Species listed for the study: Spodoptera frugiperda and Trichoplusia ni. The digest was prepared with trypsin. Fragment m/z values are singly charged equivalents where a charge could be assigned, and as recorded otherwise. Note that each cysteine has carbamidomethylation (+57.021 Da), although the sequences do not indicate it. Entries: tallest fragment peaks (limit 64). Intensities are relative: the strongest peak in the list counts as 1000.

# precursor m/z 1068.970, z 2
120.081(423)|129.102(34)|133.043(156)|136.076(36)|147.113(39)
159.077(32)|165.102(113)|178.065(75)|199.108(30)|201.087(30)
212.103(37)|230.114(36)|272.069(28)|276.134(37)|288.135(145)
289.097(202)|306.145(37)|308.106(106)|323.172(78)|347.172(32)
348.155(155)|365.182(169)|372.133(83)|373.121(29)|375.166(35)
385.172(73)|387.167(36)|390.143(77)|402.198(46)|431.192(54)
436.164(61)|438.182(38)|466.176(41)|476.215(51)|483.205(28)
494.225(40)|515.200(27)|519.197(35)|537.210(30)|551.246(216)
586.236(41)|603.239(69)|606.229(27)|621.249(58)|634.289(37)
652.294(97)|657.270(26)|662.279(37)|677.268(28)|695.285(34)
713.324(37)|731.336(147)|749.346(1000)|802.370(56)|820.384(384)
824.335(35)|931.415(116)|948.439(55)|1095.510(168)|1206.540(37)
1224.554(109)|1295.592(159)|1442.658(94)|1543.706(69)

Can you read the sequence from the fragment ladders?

Taking the precursor at m/z 1068.970 with its charge of 2+, we get a neutral mass of 2135.925 Da.

y fragments, read from the C-terminus, starting with one water and one proton (19.018):
y1 147.113: +128.095 = K
y? 365.182: +218.069 = a mass that would fit A + M(+15.99), or M + S
y? 494.225: +129.043 = E
y? 551.246: +57.021 = G
y? 652.294: +101.048 = T
y? 749.346: +97.052 = P
y? 820.384: +71.038 = A
y? 948.439: +128.055 = Q
y? 1095.510: +147.071 = F
y? 1224.554: +129.044 = E
y? 1295.592: +71.038 = A
y? 1442.658: +147.066 = F
y? 1543.706: +101.048 = T
The last y ion falls 593.23 short of MH+, which corresponds to an unread stretch

Take a proton (1.007) as the start and read the b series from the N-terminus:
b2 159.077: +158.070 = a mass that would fit A + S, or G + T
b3 306.145: +147.068 = F
b4 466.176: +160.031 = C(+57.02)
b6 695.285: +229.109 = a mass that would fit Q + T

The complement of y 1543.706 lies 128.06 from b 466.176: Q

Partial sequence: (158.070 Da)FCQTFAEFQAPTGE(218.069 Da)K.

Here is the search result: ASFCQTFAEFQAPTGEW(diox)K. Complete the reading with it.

158.070: AS, 158.069 by calculation
218.069: W(diox), 218.069 by calculation
The whole peptide comes to 2135.926 Da, against 2135.925 measured.

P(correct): 0.90
Peak assignments: 120.081 (immonium F), 129.102 (y1-H2O), 133.043 (immonium C(cam)), 147.113 (y1), 159.077 (b2), 199.108 (internal PT), 201.087 (internal AE), 212.103 (internal QT-H2O), 230.114 (internal QT), 276.134 (internal FQ), 288.135 (b3-H2O), 289.097 (internal CQ), 306.145 (b3), 308.106 (internal FC), 347.172 (y2-H2O), 348.155 (y2-NH3), 365.182 (y2), 372.133 (internal CQT-H2O), 385.172 (internal PTGE), 390.143 (internal CQT), 436.164 (internal FCQ), 438.182 (a4), 466.176 (b4), 476.215 (y3-H2O), 494.225 (y3), 537.210 (internal FCQT), 551.246 (y4), 603.239 (internal PTGEW(diox)), 634.289 (y5-H2O), 652.294 (y5), 677.268 (b6-H2O), 695.285 (b6), 713.324 (y12-NH3²⁺), 731.336 (y6-H2O), 749.346 (y6), 802.370 (y7-H2O), 820.384 (y7), 824.335 (b7-H2O), 931.415 (y8-NH3), 948.439 (y8), 1095.510 (y9), 1206.540 (y10-H2O), 1224.554 (y10), 1295.592 (y11), 1442.658 (y12), 1543.706 (y13)